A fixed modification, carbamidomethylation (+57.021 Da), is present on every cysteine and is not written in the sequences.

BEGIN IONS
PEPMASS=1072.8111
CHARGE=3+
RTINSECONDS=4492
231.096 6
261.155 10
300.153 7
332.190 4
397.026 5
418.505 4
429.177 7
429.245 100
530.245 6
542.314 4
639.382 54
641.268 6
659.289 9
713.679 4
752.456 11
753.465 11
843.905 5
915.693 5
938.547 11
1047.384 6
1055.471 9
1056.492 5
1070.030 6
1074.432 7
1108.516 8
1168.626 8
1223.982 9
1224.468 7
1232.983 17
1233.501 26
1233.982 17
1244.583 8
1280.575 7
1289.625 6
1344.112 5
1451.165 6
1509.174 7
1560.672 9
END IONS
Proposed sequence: AEVTEEVEDGKEEDDDEETENALPIPANK isolated at M+1
Confidence in the match: toss-up, 45%
Lower-ranked matches: AEVTEEVEDGKEEDDDEETEN[Deamidated]ALPIPANK (long shot, 35%)
The 1 Da shift has two readings: isotope or deamidation.
Assignments (best match): TE internal = 231.096 | y2 = 261.155 | b3 = 300.153 | y3 = 332.190 | y4 = 429.245 | b5 = 530.245 | y6 = 639.382 | b6-18 = 641.268 | b6 = 659.289 | y7 = 752.456 | y7+i = 753.465 | b22-17^2 = 1223.982 | b14 = 1560.672

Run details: Source species: Cricetulus griseus. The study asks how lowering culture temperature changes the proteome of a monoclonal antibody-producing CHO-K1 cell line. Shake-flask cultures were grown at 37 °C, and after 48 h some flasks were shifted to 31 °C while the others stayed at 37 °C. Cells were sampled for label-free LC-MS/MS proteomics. Experimental condition: strain: CHO-K1 (monoclonal antibody producing); material: cells; medium: SFM-II; treatment: 37 °C (no shift). Enzyme: trypsin. Mass spectrometer Orbitrap Eclipse, fragmentation HCD.